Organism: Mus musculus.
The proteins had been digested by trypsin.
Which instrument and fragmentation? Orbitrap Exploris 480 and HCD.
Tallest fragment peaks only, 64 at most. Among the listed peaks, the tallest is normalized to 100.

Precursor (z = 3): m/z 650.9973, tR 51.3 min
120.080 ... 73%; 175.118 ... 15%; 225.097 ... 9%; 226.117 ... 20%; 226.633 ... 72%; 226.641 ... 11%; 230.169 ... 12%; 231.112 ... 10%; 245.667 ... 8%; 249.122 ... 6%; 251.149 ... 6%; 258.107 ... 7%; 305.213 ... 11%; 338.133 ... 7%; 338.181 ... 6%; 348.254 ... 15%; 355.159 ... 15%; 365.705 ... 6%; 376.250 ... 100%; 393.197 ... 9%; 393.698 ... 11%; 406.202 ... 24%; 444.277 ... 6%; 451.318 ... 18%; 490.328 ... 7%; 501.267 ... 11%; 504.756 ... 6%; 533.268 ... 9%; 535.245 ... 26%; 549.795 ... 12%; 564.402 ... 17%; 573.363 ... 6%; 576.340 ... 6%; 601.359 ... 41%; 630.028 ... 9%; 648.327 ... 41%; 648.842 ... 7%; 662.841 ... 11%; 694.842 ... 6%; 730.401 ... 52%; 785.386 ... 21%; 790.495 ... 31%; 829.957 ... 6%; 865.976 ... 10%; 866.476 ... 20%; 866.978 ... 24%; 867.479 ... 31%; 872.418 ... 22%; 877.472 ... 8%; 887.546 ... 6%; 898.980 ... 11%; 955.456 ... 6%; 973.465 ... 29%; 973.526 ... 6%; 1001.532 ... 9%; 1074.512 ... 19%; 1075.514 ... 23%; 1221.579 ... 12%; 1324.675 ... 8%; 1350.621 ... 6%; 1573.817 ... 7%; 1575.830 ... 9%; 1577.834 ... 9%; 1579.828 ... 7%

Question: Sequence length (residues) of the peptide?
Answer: Peptide length = 15 residues.

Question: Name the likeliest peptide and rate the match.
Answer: [+304.2071]-APQEFTTSHLESGSR
Conf.: 0.99

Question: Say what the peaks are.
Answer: y1 (175.118), y4 (406.202), y5 (535.245), y6 (648.327), y7 (785.386), y7^2 (393.197), y8 (872.418), y9 (973.465), y10 (1074.512), y11 (1221.579), y12 (1350.621), b1 (376.250), b3 (601.359), b4 (730.401), b5 (877.472), y9-H2O (955.456), a1 (348.254), a3 (573.363), internal SH (225.097), internal PQ (226.117), internal FT-H2O (231.112), internal FT (249.122), internal HL (251.149), internal QE (258.107), internal SHL (338.181), internal PQE (355.159), imm F (120.080), cleaved tag (305.213), y10 isotope (1075.514)